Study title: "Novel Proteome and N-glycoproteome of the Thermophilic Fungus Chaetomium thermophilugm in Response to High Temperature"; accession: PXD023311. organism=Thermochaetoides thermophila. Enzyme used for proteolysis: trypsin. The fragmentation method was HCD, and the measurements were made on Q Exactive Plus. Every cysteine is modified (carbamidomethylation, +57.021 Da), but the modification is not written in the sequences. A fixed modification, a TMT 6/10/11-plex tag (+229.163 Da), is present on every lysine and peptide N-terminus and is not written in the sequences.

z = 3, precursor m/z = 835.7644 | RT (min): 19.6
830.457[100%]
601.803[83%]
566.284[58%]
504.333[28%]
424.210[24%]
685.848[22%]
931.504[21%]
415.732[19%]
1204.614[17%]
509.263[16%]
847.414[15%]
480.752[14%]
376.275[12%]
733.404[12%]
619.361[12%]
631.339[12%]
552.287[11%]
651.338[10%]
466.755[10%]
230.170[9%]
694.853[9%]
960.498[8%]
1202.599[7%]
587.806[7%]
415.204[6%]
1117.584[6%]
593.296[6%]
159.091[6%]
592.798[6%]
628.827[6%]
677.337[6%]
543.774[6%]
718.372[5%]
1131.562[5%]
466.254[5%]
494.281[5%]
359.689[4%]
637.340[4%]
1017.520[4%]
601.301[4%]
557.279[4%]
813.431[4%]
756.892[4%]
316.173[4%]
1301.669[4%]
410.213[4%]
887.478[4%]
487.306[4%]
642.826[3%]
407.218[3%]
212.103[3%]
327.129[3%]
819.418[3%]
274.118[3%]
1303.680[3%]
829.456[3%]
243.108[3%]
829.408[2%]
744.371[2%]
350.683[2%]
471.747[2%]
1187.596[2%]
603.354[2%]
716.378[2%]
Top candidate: TYHSEIGNAVSWTPNDQK, secure
PTMs: only the fixed ones; Formula: C105[13C]8H171N27[15N]2O35; Matched intensity: 90%; Bond coverage: 16 of 17; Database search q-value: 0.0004; Protein's organism: Chaetomium thermophilum
Fragment annotation: imm W = 159.091; int(PN) = 212.103; whole tag = 230.170; int(GNA) = 243.108; int(SW) = 274.118; b3^2+ = 316.173; int(PND) = 327.129; b4-H2O^2+ = 350.683; b4^2+ = 359.689; y1 = 376.275; y5-NH3^2+ = 407.218; b5-H2O^2+ = 415.204; y5^2+ = 415.732; b5^2+ = 424.210; y6^2+ = 466.254; b6-H2O^2+ = 471.747; b6^2+ = 480.752; y2-NH3 = 487.306; b2 = 494.281; y2 = 504.333; b7^2+ = 509.263; b8-H2O^2+ = 557.279; b8^2+ = 566.284; b9-H2O^2+ = 592.798; b9-NH3^2+ = 593.296; b9^2+ = 601.803; y3 = 619.361; b3 = 631.339; b10-NH3^2+ = 642.826; b10^2+ = 651.338; b11-H2O^2+ = 685.848; b11^2+ = 694.853; y4-NH3 = 716.378; b4 = 718.372; y4 = 733.404; y5-NH3 = 813.431; a5 = 819.418; b5-H2O = 829.408; y5 = 830.457; b5 = 847.414; y6 = 931.504; b6 = 960.498; b7 = 1017.520; y7 = 1117.584; b8 = 1131.562; y8-NH3 = 1187.596; b9 = 1202.599; y8 = 1204.614; b10 = 1301.669; y9 = 1303.680